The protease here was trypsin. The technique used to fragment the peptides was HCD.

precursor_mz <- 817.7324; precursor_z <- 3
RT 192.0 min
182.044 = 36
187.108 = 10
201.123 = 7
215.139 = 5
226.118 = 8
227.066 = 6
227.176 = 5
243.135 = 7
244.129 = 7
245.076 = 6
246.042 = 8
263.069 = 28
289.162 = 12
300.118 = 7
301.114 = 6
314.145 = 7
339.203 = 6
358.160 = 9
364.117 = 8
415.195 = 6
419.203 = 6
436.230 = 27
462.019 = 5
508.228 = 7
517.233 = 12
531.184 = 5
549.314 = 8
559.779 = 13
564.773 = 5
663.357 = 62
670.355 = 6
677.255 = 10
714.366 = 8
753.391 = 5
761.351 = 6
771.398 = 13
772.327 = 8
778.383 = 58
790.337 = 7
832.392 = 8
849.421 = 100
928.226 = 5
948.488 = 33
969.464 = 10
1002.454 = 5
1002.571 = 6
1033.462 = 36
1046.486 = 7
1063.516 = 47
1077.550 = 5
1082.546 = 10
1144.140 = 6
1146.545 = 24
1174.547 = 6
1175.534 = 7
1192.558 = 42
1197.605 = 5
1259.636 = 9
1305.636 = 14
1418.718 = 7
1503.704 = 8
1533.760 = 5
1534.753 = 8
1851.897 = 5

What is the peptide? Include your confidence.
DM(ox)TGQQIKDILEDVADNLFNR
Confidence: 0.99

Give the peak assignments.
- y2, 289.162
- y3, 436.230
- y4, 549.314
- y5, 663.357
- y6, 778.383
- y7, 849.421
- y8, 948.488
- y9, 1063.516
- y10, 1192.558
- y11, 1305.636
- y12, 1418.718
- y13, 1533.760
- b2, 263.069
- b3, 364.117
- b6, 677.255
- b7, 790.337
- b9, 1033.462
- b9++, 517.233
- b10, 1146.545
- b11, 1259.636
- b13, 1503.704
- y3-NH3, 419.203
- y6-NH3, 761.351
- y7-NH3, 832.392
- y9-NH3, 1046.486
- y10-H2O, 1174.547
- y10-NH3, 1175.534
- b3-CH4SO, 300.118
- b5-H2O, 531.184
- b7-H2O, 772.327
- b9-CH4SO, 969.464
- b9-H2O++, 508.228
- b10-CH4SO, 1082.546
- b10-H2O++, 564.773
- internal LE-CO, 215.139
- internal ED-H2O, 227.066
- internal IL, 227.176
- internal LE, 243.135
- internal KD, 244.129
- internal ED, 245.076
- internal ADN, 301.114
- internal GQQ, 314.145
- internal LED, 358.160
- internal TGQQ, 415.195
- y13 isotope, 1534.753

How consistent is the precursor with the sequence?
Error +0.3 ppm vs. calculated m/z 817.7322.

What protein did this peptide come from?
Sulfur oxidation protein SoxB (soxB, Q8KDM5), residues 496 to 516.